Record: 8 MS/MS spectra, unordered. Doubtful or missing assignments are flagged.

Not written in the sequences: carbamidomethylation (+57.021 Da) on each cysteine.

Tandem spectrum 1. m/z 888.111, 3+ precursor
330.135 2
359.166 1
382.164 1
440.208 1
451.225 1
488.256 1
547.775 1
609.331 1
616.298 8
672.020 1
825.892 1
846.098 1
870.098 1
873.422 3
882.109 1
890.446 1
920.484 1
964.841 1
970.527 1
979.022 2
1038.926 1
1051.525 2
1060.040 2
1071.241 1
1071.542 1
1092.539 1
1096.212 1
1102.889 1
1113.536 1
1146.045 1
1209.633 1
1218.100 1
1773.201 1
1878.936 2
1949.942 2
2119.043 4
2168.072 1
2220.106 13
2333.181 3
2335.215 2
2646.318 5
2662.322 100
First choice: GGNTLTGLALNFIFENSFKPEAGSR with a sodium ion in place of a proton (+21.982 Da) (unlocalised) 40% or another sequence or form 60%
Fragment assignments:
b4+ 330.14
y6+ 616.30
y14++ 825.89
prec-H2O+++ 882.11
y19-NH3++ 1051.53
y19++ 1060.04
y10+ 1092.54
y19+ 2119.04
y20+ 2220.11
y21+ 2333.18
prec+ 2662.32

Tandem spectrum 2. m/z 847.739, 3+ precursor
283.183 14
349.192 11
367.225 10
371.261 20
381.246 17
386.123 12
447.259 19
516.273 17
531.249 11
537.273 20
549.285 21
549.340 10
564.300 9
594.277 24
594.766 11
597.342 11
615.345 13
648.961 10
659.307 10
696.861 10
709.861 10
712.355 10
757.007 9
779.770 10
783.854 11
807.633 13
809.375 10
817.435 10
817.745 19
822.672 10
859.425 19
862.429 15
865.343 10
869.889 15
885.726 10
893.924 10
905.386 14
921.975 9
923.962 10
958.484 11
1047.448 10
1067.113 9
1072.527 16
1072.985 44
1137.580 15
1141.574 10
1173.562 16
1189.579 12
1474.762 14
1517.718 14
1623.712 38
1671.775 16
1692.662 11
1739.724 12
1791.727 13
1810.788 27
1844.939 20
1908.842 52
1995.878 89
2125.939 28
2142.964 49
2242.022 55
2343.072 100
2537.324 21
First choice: VVTVFSVADGYSEN[Deamidated]NVFYGHHAK 95%
Modifications: deamidation on N14 | Calculated monoisotopic mass: 2540.1972 Da | Cleavages seen: 15 of 22 | Species: Mus musculus
Fragment assignments:
b4-H2O+ 381.25
int(VTVF) 447.26
y5+ 549.29
y10++ 594.28
b6-H2O+ 615.35
y6+ 712.36
y13++ 783.85
y7+ 859.43
y15++ 869.89
y16++ 905.39
y8+ 958.48
y9+ 1072.53
y14+ 1623.71
y17+ 1908.84
y18+ 1995.88
y19-NH3+ 2125.94
y19+ 2142.96
y20+ 2242.02
y21+ 2343.07

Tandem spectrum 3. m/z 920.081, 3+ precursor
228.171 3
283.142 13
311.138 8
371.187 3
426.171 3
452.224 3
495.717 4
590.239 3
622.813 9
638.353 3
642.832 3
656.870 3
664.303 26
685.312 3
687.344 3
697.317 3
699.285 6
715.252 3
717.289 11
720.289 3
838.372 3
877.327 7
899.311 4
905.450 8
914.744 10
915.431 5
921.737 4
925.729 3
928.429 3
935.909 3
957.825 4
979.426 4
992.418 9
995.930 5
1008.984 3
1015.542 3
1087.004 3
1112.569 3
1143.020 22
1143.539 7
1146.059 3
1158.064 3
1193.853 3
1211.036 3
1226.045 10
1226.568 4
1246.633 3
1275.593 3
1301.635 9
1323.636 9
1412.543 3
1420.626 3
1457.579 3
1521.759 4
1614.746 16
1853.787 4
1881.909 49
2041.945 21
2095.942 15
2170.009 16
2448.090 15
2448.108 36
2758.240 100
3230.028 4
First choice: unidentified

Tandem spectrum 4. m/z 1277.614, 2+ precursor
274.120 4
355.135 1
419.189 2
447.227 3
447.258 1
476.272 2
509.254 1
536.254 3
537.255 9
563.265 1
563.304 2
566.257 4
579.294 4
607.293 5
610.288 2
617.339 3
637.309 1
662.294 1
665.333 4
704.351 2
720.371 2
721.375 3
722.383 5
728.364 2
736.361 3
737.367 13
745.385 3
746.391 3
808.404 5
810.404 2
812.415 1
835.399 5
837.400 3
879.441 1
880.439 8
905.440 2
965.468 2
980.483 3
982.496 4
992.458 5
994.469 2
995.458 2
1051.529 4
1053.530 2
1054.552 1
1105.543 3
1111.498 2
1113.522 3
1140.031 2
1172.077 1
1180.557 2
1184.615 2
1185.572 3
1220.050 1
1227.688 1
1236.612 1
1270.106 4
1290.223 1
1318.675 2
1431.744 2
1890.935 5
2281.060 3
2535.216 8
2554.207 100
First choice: DVFGFVAGSDQLNVISCQGLSQGR 90%
Modifications: only the fixed ones | Calculated monoisotopic mass: 2553.2282 Da | Cleavages seen: 13 of 23 | Species: Mus musculus
Fragment assignments:
b4+ 419.19
y4+ 447.23
b5+ 566.26
y6+ 617.34
b6+ 665.33
y7-NH3+ 728.36
b7+ 736.36
y7+ 745.39
y8+ 905.44
y9+ 992.46
b10+ 995.46
y10+ 1105.54
b12+ 1236.61
y12+ 1318.68
y13+ 1431.74

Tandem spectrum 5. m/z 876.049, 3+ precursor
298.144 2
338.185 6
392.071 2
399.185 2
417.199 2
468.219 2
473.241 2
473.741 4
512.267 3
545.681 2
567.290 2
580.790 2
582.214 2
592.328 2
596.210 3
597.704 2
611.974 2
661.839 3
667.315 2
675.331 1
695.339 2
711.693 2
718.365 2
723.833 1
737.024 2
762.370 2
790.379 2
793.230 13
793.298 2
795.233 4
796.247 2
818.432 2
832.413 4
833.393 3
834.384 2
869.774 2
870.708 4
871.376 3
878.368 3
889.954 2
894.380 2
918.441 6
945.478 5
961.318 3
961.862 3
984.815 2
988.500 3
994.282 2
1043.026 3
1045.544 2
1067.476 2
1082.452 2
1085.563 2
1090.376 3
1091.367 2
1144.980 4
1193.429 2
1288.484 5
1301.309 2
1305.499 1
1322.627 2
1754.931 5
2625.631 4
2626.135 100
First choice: M[Oxidation]E[Dehydrated]CCDVPAETLYDVLHDIEYR 20% or M[Oxidation]ECCD[Dehydrated]VPAETLYDVLHDIEYR 15% or another sequence or form 65%
The peaks do not settle the modification site.
Fragment assignments (top candidate):
y2+ 338.19
y7++ 473.24
y5+ 695.34
y11++ 718.37
b6+ 793.23
y7+ 945.48
b8+ 961.32
b9+ 1090.38
b19++ 1144.98
y10+ 1322.63
prec+ 2626.14

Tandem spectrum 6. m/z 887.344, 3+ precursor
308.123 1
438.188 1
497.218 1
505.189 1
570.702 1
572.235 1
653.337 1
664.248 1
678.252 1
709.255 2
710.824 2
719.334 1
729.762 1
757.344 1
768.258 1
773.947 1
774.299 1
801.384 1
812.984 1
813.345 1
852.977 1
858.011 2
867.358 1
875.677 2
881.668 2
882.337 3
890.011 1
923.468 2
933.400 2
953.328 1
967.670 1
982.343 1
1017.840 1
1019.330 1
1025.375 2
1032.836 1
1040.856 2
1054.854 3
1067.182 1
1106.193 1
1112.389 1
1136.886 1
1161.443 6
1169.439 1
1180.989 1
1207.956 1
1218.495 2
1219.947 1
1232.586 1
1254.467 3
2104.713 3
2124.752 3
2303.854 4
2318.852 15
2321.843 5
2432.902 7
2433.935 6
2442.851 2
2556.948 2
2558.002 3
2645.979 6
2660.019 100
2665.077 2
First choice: NLNPVCGTDMNTYSNECTLCMK with a calcium ion in place of two protons (+37.947 Da) (unlocalised) 40% or another sequence or form 60%
Fragment assignments:
y3+ 438.19
prec-NH3+++ 881.67
y15++ 953.33
y20-H2O++ 1207.96
b11+ 1254.47
y17-H2O+ 2104.71
y19+ 2318.85
y20+ 2432.90
prec+ 2660.02

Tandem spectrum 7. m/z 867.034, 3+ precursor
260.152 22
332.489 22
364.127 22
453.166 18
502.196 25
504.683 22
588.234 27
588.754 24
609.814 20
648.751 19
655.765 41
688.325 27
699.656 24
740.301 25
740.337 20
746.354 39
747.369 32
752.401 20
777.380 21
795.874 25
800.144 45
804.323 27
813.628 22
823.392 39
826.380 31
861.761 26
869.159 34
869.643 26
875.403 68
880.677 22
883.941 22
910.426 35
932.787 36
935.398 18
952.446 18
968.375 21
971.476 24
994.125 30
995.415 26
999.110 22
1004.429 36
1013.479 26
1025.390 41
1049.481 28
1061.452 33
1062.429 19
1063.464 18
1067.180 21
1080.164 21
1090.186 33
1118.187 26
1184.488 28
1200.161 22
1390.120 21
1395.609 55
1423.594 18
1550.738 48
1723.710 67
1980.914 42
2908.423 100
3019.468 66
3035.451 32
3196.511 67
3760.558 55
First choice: SGAQGEHGEDGLDGLDGEEGFYGFR 90%
Modifications: none | Calculated monoisotopic mass: 2598.0895 Da | Cleavages seen: 8 of 24 | Species: Mus musculus | Specificity: one end was not made by the enzyme
Fragment assignments:
b11-NH3++ 504.68
y10++ 588.75
b14++ 655.77
y6+ 746.35
y7+ 875.40
b10+ 968.38
y8+ 1004.43
b11+ 1025.39
y9+ 1061.45
a15+ 1395.61
b15+ 1423.59

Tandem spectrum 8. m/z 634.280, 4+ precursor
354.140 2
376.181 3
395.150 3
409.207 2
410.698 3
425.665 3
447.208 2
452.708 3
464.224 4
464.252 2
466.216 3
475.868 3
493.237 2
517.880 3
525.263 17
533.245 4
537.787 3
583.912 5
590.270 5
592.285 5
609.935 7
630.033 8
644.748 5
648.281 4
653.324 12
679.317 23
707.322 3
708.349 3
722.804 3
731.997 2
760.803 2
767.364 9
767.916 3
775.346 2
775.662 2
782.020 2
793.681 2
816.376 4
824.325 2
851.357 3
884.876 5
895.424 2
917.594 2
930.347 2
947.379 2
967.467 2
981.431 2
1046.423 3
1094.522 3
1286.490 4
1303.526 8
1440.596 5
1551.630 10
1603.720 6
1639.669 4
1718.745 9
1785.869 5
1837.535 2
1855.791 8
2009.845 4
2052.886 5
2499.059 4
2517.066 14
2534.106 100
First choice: QT[Dehydrated]EALQNQAQHQEDDHSQMGTR 45% or QTE[Dehydrated]ALQNQAQHQEDDHSQMGTR 40% or another sequence or form 15%
The peaks do not settle the modification site.
Species: Mus musculus
Fragment assignments (top candidate):
b4-NH3+ 395.15
y4-NH3+ 447.21
y4+ 464.22
b5+ 525.26
y5+ 592.29
prec-NH3++++ 630.03
b17+++ 648.28
b6+ 653.32
y6+ 679.32
y19+++ 732.00
b7+ 767.36
y7+ 816.38
b15-NH3++ 851.36
b8+ 895.42
y9+ 1046.42
b10+ 1094.52
y11-NH3+ 1286.49
y11+ 1303.53
y12+ 1440.60
y13-NH3+ 1551.63
b14+ 1603.72
y14+ 1639.67
b15+ 1718.75
b16+ 1855.79
y17+ 2009.85
b18-H2O+ 2052.89
prec+ 2534.11

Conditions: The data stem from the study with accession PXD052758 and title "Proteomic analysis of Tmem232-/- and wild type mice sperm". This sample is of Mus musculus origin. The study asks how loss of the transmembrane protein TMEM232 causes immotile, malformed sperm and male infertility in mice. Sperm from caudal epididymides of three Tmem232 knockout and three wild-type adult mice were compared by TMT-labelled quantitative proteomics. For digestion, trypsin was used. MS instrument: timsTOF Pro. Fragment m/z values are singly charged equivalents where a charge could be assigned, and as recorded otherwise.